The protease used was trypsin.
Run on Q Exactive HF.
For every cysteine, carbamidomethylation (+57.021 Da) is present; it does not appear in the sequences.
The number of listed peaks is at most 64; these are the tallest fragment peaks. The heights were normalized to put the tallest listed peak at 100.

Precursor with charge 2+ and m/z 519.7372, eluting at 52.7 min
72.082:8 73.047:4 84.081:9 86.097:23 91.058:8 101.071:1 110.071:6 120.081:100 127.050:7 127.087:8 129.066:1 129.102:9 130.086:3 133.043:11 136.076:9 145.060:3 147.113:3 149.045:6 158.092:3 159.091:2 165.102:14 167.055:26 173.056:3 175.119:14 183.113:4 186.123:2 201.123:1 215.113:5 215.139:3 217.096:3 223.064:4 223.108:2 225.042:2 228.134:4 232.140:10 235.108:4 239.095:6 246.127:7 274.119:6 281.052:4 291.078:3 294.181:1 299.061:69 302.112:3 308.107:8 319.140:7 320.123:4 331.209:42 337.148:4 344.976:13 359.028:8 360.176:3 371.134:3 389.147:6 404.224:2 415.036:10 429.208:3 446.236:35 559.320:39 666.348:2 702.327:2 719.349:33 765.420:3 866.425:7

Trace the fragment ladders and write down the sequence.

The neutral mass of the precursor (m/z 519.7372, 2+) is 1037.460 Da.

y ladder, starting at 19.018 for water plus a proton, read from the C-terminus:
y1 175.119: +156.101 = R
y2 232.140: +57.021 = G
y3 331.209: +99.069 = V
y4 446.236: +115.027 = D
y5 559.320: +113.084 = L/I
y6 719.349: +160.029 = C(+57.02)
y7 866.425: +147.076 = F
From the final y ion to the whole peptide (MH+): 172.04 = a gap that fits D + G (order open)

b ladder (N-terminus first), start = proton (1.007):
b2 173.056: +172.049 = a gap that fits D + G (order open)
b3 320.123: +147.067 = F

That gives <gap 172.049>FCLDVGR; these steps do not settle the rest. Read L as L or I.

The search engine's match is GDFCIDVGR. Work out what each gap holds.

The gap of 172.049 is GD, calculated 172.048.
Whole peptide: calculated 1037.460 Da, measured 1037.460.

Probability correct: 99%
Peak assignments:
* 72.082 = immonium V
* 86.097 = immonium L/I
* 120.081 = immonium F
* 133.043 = immonium C(cam)
* 145.060 = a2
* 158.092 = y1-NH3
* 173.056 = b2
* 175.119 = y1
* 215.113 = y2-NH3
* 232.140 = y2
* 302.112 = b3-H2O
* 308.107 = int. FC
* 320.123 = b3
* 331.209 = y3
* 360.176 = y6++
* 389.147 = int. CID
* 429.208 = y4-NH3
* 446.236 = y4
* 559.320 = y5
* 702.327 = y6-NH3
* 719.349 = y6
* 866.425 = y7